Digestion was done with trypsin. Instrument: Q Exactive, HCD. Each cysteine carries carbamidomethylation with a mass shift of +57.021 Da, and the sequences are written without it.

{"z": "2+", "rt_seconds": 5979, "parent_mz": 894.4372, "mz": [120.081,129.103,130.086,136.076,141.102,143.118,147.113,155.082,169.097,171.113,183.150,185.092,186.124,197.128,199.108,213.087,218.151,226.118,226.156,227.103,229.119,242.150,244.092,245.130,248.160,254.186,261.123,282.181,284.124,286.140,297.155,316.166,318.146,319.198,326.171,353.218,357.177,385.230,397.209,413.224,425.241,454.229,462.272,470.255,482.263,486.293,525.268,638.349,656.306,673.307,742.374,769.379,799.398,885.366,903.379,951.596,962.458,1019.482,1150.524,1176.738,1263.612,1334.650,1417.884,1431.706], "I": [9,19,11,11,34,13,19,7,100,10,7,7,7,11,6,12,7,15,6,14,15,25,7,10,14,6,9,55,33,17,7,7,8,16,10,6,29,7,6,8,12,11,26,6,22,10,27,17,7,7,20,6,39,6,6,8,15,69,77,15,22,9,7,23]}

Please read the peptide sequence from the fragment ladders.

The precursor is at m/z 894.4372, its charge is 2+, and its neutral mass is 1786.860 Da.

The y-ion series, read from the C-terminus, with a start of 19.018 (water plus a proton):
y1 147.113: +128.095 = K
y2 248.160: +101.047 = T
y3 319.198: +71.038 = A
y4 482.263: +163.065 = Y
y6 742.374: +260.111 = perhaps L/I + M(+15.99), or P + Y (order unknown)
y7 799.398: +57.024 = G
y8 962.458: +163.060 = Y
y9 1019.482: +57.024 = G
y10 1150.524: +131.042 = M
y11 1263.612: +113.088 = L/I
y12 1334.650: +71.038 = A
y13 1431.706: +97.056 = P
From the final y ion to the whole peptide (MH+): 356.16 = a gap, left open

We read the b series from the N-terminus, starting from a proton (1.007):
b? 242.150: +241.143 = perhaps L/I + Q (order unknown)
b? 357.177: +115.027 = D
b? 454.229: +97.052 = P
b? 525.268: +71.039 = A
b? 638.349: +113.081 = L/I
b? 769.379: +131.030 = M

Putting the steps together: [241.143 Da]DPALMGYG[260.111 Da]YATK. This is not a full sequence. Each L may be isoleucine.

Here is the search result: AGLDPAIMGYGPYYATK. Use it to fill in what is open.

The gap of 241.143 is AGL, calculated 241.143.
The gap of 260.111 is PY, calculated 260.116.
Total: 1786.860 Da calculated, 1786.860 Da from the precursor.

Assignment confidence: 99%
Peak labels:
y1-H2O+ 129.10
y1-NH3+ 130.09
imm. Y 136.08
internal-PA-CO 141.10
internal-GL-CO 143.12
y1+ 147.11
internal-GP 155.08
internal-PA 169.10
internal-GL 171.11
internal-DP-CO 185.09
internal-DP 213.09
internal-LD 229.12
b3+ 242.15
internal-IM 245.13
y2+ 248.16
internal-PY 261.12
internal-PAI 282.18
internal-DPA 284.12
internal-GLD 286.14
internal-YGP 318.15
y3+ 319.20
internal-LDP 326.17
b4+ 357.18
internal-LDPA 397.21
internal-PAIM 413.22
b5+ 454.23
y4+ 482.26
b6+ 525.27
b7+ 638.35
y6+ 742.37
b8+ 769.38
y7+ 799.40
y8+ 962.46
y9+ 1019.48
y10+ 1150.52
y11+ 1263.61
y12+ 1334.65
y13+ 1431.71